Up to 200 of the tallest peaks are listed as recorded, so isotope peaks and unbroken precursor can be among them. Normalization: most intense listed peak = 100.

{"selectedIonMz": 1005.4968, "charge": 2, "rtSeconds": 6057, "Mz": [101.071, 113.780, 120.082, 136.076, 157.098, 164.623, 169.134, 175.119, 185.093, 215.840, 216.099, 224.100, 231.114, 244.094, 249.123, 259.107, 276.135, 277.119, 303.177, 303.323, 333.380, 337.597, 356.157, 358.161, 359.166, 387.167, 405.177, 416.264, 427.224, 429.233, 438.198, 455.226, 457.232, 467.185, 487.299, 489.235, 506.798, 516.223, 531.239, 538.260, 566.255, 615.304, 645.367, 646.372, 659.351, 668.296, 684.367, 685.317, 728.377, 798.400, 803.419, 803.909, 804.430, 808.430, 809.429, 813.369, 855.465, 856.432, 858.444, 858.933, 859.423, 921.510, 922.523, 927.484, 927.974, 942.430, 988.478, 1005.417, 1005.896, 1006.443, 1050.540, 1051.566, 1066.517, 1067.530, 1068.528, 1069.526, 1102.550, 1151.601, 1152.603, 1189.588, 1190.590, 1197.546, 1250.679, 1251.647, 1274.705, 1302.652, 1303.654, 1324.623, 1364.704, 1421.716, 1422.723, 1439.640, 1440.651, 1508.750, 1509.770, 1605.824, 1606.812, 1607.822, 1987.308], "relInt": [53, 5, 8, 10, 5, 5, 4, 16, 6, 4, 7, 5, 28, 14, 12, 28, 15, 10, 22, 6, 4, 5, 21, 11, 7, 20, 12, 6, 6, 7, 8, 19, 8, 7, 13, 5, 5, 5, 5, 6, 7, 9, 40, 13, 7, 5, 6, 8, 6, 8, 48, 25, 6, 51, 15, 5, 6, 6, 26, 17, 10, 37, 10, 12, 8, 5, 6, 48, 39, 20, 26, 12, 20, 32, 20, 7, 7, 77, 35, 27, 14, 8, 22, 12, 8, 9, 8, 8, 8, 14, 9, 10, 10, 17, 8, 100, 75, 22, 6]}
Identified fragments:
175.119,y1
303.177,y3
416.264,y4
487.299,y5
645.367,y7
808.430,y8
921.510,y9
1050.540,y10
1151.601,y11
1250.679,y12
1364.704,y13
1421.716,y14
1508.750,y15
1605.824,y16
803.419,y16++
277.119,b2
405.177,b3
858.444,y17-H2O++
858.933,y17-NH3++
259.107,b2-H2O
387.167,b3-H2O
942.430,b9-H2O
249.123,a2
157.098,internal PS-CO
185.093,internal PS
276.135,internal FQ
356.157,internal PSGN
455.226,internal PSGNV
101.071,Imm-Q
120.082,Imm-F
136.076,Imm-Y
646.372,y7 M+1
809.429,y8 M+1
1152.603,y11 M+1
1422.723,y14 M+1
Best match: EFQPSGNVTELYGTAIGAR - 0.99
Calculated monoisotopic mass: 2008.9854 Da; Backbone bonds with an ion: 15 of 18; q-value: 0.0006; Precursor neutral mass: 2008.979 Da; Specificity: one end was not made by the enzyme; Residues the ladder does not order: E1-F2, G13-T14, G17-A18

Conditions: Digested with trypsin. Fragmentation by HCD.